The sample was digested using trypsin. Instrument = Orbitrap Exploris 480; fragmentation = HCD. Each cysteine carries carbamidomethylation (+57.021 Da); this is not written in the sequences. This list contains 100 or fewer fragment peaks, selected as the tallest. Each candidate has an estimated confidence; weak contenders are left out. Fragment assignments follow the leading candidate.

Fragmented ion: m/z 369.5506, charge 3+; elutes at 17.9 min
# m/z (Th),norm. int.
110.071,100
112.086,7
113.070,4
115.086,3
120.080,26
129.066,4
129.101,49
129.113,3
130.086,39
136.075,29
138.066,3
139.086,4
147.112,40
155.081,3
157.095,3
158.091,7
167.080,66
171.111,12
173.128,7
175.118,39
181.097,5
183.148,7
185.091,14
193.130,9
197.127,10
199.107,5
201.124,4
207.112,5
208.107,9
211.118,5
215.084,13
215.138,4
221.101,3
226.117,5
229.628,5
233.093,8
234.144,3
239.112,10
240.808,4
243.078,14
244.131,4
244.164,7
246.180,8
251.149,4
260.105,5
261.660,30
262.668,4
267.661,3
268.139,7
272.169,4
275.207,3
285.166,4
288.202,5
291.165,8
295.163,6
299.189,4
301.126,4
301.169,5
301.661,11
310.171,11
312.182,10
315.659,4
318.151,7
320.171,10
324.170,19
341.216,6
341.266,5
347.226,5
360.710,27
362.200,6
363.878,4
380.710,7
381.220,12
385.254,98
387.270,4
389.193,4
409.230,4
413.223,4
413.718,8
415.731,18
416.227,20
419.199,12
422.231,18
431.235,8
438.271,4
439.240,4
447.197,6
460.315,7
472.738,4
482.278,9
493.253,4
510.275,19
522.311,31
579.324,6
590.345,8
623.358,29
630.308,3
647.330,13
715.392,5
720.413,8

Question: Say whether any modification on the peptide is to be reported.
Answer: None to report.

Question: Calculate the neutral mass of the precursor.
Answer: 1105.630 Da, i.e. (m/z − 1.00728) × 3.

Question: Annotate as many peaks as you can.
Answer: y1 (147.112) | y2 (246.180) | y3 (347.226) | y4 (460.315) | y5^2 (299.189) | b2 (285.166) | b4 (439.240) | b5 (510.275) | b6 (647.330) | b6^2 (324.170) | b7^2 (380.710) | b8^2 (431.235) | y1-18 (129.101) | y1-17 (130.086) | b2-17 (268.139) | b4-18^2 (211.118) | b5-17 (493.253) | b6-17 (630.308) | b6-17^2 (315.659) | b8-18^2 (422.231) | a5 (482.278) | prec-17^3 (363.878) | int(PGA) (226.117) | H immonium (110.071) | R-17 immonium (112.086) | R immonium (129.113)

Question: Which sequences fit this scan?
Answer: QRPGAHLTVK (99%)

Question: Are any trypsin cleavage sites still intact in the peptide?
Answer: No, none.

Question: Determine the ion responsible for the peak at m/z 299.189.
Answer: The ion at m/z 299.189 is y5^2, corresponding to the last 5 residues (HLTVK), charge 2+.